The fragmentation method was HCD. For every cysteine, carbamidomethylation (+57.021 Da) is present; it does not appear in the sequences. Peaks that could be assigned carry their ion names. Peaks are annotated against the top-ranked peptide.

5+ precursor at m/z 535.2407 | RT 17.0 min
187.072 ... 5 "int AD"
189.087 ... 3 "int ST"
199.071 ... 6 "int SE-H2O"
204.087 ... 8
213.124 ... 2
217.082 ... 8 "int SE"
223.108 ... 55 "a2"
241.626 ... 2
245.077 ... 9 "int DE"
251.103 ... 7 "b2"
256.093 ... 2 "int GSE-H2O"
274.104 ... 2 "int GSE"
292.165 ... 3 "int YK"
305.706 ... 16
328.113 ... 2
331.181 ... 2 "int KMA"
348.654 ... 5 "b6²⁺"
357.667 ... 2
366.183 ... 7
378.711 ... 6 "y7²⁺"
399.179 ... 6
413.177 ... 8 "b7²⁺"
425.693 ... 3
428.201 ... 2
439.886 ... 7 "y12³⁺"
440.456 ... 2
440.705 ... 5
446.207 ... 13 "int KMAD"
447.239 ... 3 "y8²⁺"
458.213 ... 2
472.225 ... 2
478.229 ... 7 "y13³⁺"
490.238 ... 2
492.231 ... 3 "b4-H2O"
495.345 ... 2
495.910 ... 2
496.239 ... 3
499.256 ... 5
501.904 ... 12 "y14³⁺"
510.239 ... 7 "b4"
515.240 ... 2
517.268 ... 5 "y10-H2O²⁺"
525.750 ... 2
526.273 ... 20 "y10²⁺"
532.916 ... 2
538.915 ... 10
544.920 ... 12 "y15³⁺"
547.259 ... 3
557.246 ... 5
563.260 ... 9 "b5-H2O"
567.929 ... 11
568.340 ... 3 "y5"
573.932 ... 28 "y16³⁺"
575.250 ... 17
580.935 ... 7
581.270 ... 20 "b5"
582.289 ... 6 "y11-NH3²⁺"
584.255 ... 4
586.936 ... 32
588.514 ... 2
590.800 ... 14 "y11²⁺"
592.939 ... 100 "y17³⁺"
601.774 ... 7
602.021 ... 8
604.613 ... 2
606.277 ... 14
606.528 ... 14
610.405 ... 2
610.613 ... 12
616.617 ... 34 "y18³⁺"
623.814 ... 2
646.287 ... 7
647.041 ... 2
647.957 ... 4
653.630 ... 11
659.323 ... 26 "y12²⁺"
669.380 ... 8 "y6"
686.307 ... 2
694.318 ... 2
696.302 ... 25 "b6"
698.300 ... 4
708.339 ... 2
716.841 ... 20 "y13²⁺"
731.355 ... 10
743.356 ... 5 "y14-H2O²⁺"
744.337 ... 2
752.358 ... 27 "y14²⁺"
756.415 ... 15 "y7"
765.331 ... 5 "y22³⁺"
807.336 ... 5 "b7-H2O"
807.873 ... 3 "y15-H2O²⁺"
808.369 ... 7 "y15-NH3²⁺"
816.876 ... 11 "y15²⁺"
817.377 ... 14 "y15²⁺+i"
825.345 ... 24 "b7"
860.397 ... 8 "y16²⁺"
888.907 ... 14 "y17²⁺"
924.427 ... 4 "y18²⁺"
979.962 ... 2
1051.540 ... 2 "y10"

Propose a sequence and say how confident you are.
1. SYKMADEAGSEADHEGTHSTKRGHA (high, 99%)

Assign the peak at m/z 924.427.
The identity of the m/z 924.427 peak is y18²⁺: the last 18 residues (AGSEADHEGTHSTKRGHA), charge 2+.

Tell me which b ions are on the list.
b2, b4, b5, b6 and b7.

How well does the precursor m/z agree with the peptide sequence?
Referenced to the computed m/z of 535.2409, the error is -0.4 ppm.

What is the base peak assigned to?
mz=592.939; ion=y17³⁺; description=the last 17 residues (GSEADHEGTHSTKRGHA), charge 3+